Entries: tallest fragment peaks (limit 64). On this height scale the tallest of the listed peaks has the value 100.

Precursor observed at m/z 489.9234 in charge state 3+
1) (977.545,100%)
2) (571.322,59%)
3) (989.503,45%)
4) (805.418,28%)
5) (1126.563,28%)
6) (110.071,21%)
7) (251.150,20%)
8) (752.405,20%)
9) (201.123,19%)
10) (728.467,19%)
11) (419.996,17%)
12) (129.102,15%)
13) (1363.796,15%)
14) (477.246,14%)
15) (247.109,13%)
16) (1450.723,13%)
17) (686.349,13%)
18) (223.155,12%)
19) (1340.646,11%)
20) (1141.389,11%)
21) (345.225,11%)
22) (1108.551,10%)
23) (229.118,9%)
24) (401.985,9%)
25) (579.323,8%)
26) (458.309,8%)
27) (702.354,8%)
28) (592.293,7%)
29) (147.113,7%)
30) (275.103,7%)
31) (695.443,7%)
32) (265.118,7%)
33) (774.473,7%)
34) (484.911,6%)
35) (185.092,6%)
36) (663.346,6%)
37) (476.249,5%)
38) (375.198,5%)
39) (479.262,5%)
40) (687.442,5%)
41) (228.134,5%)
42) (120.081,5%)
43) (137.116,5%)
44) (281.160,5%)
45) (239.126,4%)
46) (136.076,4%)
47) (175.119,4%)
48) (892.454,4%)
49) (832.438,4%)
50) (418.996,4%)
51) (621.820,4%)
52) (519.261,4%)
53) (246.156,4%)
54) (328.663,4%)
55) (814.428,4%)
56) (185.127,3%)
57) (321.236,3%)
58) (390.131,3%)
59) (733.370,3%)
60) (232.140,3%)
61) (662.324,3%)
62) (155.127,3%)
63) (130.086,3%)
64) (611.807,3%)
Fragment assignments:
ion	m/z
y1 +R(+10.01)	185.127
y2 +K(+8.01)	321.236
y4 +EE	579.323
y6 +PE	805.418
y7 +S	892.454
y8 +P	989.503
y9 +H	1126.563
b2 +DL	229.118
b4 +LH	479.262
b6 +PS	663.346
y4-H2O²⁺	281.160
y9-H2O	1108.551
a2	201.123
imm H	110.071
Possible identities:
1) DLLHPSPEEEK(+8.01)R(+10.01)	99%
Modified residues: a heavy SILAC label on K11 and a heavy SILAC label on R12
Monoisotopic mass: 1466.7484 Da
Precursor mass error: -0.0 ppm
Share of listed intensity explained: 27%
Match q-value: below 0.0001
Measured neutral mass: 1466.748 Da
Order not shown by the fragments: D1-L2, P7-E8

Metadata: This one is from Homo sapiens. Recorded for this sample: strain: Jurkat T cells with heavy-labelled Raji B cells; material: PD-1-OST affinity-purified complexes from cell lysate; extract: Strep-Tactin affinity purification. Cleaved with trypsin. The instrument in this experiment was Orbitrap Fusion Lumos. Fragment peaks have been charge-reduced to 1+ wherever their charge could be determined.